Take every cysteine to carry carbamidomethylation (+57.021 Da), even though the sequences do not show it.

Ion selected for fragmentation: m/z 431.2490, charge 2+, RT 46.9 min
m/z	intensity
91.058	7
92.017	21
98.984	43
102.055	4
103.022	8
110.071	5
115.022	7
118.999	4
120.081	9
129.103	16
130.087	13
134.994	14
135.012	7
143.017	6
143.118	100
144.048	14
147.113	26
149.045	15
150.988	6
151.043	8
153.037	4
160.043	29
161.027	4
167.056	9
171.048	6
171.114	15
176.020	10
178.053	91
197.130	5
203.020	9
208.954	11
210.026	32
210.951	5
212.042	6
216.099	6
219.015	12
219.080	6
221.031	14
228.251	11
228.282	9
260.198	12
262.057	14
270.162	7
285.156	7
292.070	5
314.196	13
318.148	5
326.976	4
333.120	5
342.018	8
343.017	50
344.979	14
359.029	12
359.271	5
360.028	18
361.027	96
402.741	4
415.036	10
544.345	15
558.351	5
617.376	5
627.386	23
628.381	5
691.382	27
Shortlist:
  GLM[+15.9949]ANVLK	very strong, 99%
Chemical formula: C37H68N10O11S
Calculated monoisotopic mass: 860.4790 Da
Precursor mass error: +5.2 ppm
Intensity explained: 27%
Cleavages seen: 6 of 7
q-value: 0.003
Order taken from the database: A4-N5
Annotated peaks: 129.103: y1-H2O, 130.087: y1-NH3, 143.118: a2, 147.113: y1, 171.114: b2, 260.198: y2, 285.156: int ANV, 318.148: b3, 359.271: y3, 402.741: y7^2+, 544.345: y5, 627.386: y6-CH4SO, 691.382: y6

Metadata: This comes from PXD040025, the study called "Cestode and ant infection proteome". The biological source of the sample is Temnothorax nylanderi. Digestion: trypsin. These are HCD spectra acquired on Q Exactive HF.